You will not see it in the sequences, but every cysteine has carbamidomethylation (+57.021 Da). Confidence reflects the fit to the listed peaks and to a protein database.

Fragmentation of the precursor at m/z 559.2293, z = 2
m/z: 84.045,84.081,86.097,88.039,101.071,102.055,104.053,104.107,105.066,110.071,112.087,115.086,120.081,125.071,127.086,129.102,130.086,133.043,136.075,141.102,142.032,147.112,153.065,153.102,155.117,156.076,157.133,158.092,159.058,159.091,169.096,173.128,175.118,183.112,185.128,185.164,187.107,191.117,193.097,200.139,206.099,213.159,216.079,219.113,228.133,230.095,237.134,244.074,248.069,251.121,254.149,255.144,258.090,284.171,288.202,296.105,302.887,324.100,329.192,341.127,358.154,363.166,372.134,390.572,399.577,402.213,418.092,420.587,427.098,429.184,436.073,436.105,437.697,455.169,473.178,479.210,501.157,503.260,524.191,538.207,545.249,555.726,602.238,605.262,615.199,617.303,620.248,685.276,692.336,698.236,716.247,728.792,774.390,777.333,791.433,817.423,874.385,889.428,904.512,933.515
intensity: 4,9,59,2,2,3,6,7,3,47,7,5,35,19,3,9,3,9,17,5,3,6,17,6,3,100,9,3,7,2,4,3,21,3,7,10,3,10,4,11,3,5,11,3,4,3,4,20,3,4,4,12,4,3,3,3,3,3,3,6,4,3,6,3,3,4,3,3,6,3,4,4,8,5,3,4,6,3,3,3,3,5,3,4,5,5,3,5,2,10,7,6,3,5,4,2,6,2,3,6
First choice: [+26.0157]-CGPCNTFVH
Confidence: probable, 85%
Calculated monoisotopic mass: 1116.4481 Da | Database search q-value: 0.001 | Observed mass: 1116.444 Da
Interpreted peaks: 156.076 -> y1 | 255.144 -> y2 | 402.213 -> y3 | 503.260 -> y4 | 617.303 -> y5 | 777.333 -> y6 | 874.385 -> y7 | 437.697 -> y7^2 | 244.074 -> b2 | 341.127 -> b3 | 501.157 -> b4 | 615.199 -> b5 | 716.247 -> b6 | 237.134 -> y2-18 | 429.184 -> y7-17^2 | 698.236 -> b6-18 | 159.058 -> a1 | 216.079 -> a2 | 363.166 -> int NTF | 372.134 -> int PCN | 473.178 -> int PCNT | 620.248 -> int PCNTF | 110.071 -> immonium H | 120.081 -> immonium F | 133.043 -> immonium C(cam)

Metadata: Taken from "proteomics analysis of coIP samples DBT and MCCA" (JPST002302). Sample: Mus musculus. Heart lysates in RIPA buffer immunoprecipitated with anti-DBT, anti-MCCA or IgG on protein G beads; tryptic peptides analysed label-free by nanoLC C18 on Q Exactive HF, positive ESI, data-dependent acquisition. Sample conditions: treatment: anti-MCCA antibody pull-down. The digesting enzyme was trypsin. Fragmentation | HCD.